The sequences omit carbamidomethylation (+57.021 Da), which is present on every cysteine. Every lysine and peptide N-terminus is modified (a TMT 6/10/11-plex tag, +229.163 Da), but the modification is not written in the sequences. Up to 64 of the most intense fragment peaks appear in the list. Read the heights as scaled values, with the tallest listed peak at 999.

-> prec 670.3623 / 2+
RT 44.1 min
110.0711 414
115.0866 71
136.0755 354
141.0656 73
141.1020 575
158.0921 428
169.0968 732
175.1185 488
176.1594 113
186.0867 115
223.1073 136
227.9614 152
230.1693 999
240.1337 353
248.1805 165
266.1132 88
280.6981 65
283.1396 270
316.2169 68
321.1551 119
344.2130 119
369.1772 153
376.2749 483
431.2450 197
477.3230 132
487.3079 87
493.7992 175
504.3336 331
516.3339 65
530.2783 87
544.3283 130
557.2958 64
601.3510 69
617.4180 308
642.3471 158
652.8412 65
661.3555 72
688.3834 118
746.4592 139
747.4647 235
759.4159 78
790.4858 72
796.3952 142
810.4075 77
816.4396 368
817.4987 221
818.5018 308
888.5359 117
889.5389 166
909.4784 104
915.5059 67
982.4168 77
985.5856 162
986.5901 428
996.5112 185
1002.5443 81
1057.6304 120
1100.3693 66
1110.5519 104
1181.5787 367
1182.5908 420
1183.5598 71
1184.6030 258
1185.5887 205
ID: NSIGSAGVSYR
ID confidence: almost certain, 99%
Molecular formula: C54[13C]4H95N16[15N]O19
Explained intensity: 32%
Backbone bonds with an ion: 10 of 10
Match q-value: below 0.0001
Stretches of unproven order: none
Annotation: y_1+ = 175.1185, y_8+ = 796.3952, y_9+ = 909.4784, y_10+ = 996.5112, b_1+ = 344.2130, b_2+ = 431.2450, b_3+ = 544.3283, b_4+ = 601.3510, b_5+ = 688.3834, b_6+ = 759.4159, b_7+ = 816.4396, b_8+ = 915.5059, b_9+ = 1002.5443, y_1-NH3+ = 158.0921, y_2-NH3+ = 321.1551, a_1+ = 316.2169, a_3+ = 516.3339, precursor-H2O++ = 661.3555, immonium Y = 136.0755, intact tag = 230.1693

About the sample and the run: The sample derives from Drosophila melanogaster. Experimental condition: material: embryos; time: 18-24 h after egg laying; extract: anti-HA immunoprecipitation; mixed conditions: BRWD3-HA IP and Oregon-R control IP, 3 replicates each. Protease: trypsin. Setup: Orbitrap Fusion, HCD.